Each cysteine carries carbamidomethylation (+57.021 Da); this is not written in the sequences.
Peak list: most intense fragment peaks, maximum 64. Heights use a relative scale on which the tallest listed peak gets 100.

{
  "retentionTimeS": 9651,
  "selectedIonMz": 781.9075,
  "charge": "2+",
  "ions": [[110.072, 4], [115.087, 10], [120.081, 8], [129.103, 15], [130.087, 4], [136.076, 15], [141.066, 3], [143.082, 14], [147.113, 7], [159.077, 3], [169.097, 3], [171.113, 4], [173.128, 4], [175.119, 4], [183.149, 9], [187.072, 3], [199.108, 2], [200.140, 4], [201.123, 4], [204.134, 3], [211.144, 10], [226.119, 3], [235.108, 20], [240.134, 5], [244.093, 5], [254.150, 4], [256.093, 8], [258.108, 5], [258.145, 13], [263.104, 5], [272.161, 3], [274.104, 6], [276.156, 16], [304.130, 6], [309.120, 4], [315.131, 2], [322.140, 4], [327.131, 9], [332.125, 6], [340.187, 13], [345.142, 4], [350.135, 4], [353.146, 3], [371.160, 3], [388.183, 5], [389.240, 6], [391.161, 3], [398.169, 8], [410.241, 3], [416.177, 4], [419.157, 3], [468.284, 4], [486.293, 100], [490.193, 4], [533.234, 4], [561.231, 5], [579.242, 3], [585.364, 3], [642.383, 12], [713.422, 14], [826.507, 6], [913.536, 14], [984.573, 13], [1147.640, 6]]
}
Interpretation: IGTVAGCM[Oxidation]VLDGVVR
Certainty: low
Alternatives: none
Neutral mass: 1561.800 Da
Peak identities: b2 171.113, y1 175.119, b3-18 254.150, b3 272.161

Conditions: Derived from Bordetella bronchiseptica. Sample conditions: material: cells; medium: Stainer-Scholte medium. Enzymatic digestion was performed using trypsin. Instrument: Q Exactive.